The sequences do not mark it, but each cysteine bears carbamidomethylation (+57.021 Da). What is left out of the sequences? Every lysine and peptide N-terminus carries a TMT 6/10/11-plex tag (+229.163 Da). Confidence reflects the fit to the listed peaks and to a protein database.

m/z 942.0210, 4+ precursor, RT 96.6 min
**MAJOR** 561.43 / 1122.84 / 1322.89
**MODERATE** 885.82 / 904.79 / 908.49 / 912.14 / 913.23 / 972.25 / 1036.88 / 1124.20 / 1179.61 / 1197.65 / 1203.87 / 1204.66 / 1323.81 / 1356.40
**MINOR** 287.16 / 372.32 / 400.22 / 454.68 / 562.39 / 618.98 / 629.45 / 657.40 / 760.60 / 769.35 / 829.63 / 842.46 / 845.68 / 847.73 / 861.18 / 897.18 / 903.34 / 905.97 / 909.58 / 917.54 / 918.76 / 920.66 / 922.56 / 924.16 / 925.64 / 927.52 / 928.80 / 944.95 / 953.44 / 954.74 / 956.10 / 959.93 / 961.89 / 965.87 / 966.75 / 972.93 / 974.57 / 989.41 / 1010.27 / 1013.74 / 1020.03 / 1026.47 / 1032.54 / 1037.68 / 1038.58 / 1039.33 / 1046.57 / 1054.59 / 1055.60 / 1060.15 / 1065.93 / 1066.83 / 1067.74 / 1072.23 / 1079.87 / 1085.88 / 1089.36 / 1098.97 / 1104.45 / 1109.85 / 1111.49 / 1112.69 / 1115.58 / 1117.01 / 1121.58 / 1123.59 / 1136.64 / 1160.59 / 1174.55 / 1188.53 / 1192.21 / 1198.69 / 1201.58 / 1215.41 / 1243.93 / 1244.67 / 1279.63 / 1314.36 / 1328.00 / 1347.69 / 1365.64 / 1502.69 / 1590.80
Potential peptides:
  GLP[+15.9949]GSP[+15.9949]GNIGPAGKEGPVGLP[+15.9949]GIDGRP[+15.9949]GPIGPAGAR (confidence 65%)
Identified fragments: b1 287.16, a2 372.32, b2 400.22, y12 2+ 561.43, b5 657.40, y16 2+ 760.60, y24 3+ 829.63, y18 2+ 845.68, b14 2+ 847.73, y27 3+ 904.79, y10 908.49, y10 iso1 909.58, b15 2+ 912.14, y21 2+ 972.25, b28 3+ 1010.27, y22 2+ or y31 3+ 1036.88, b18 2+ 1038.58, y11-H2O 1046.57, b9 1054.59, b9 iso1 1055.60, b10 1111.49, b10 iso1 1112.69, y12 1121.58, y34 3+ 1122.84, y23 2+ 1215.41, y24 2+ 1243.93, b12 1279.63, b24 2+ 1322.89, y26 2+ 1328.00, y27 2+ 1356.40

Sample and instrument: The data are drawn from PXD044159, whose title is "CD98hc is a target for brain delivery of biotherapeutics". Organism: Homo sapiens. Protein cleavage by trypsin. How were the spectra acquired? On Orbitrap Fusion, using CID. Fragment tolerance: 0.5 m/z.